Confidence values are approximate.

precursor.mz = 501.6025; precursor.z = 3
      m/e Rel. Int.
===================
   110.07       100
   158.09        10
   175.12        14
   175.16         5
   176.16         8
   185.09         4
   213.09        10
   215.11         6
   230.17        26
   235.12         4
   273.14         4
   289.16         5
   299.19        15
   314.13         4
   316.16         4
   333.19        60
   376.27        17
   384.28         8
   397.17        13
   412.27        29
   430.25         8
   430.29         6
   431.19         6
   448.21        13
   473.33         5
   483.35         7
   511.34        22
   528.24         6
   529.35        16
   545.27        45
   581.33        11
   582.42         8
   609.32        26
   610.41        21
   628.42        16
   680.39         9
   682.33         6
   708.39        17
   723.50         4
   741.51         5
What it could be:
* (tmt)-S(ph)IVVIHPDTGR | 99%
Mods: a TMT 6/10/11-plex tag on the N-terminus and phosphorylation on S1
Calculated mass: 1501.7857 Da
Precursor mass error: -0.0 ppm
Explained intensity: 79%
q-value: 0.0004
Stretches of unproven order: I2-V3, T9-G10
Marked peaks: [(110.07, "immonium H"), (158.09, "y1-NH3"), (175.12, "y1"), (185.09, "int(PD-CO)"), (213.09, "int(PD)"), (215.11, "y2-NH3"), (230.17, "tag ion"), (235.12, "int(HP)"), (273.14, "y5++"), (314.13, "int(PDT)"), (316.16, "y3-NH3"), (333.19, "y3"), (397.17, "b1"), (412.27, "b2-H3PO4"), (431.19, "y4-NH3"), (448.21, "y4"), (511.34, "b3-H3PO4"), (528.24, "y5-NH3"), (545.27, "y5"), (581.33, "a3"), (609.32, "b3"), (610.41, "b4-H3PO4"), (680.39, "a4"), (682.33, "y6"), (708.39, "b4"), (723.50, "b5-H3PO4")]

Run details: The sample was taken from Homo sapiens. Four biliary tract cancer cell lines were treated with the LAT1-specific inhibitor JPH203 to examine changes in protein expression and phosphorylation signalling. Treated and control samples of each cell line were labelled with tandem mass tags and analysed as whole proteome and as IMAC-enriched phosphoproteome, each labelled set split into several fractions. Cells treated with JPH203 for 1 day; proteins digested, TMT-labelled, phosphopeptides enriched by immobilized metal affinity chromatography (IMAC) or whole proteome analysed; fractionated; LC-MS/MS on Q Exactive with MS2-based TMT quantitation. The sample: strain: KKU-213; material: biliary tract cancer cells; extract: IMAC phosphopeptide enrichment. Peptides were produced with trypsin as the protease. Recorded on Q Exactive.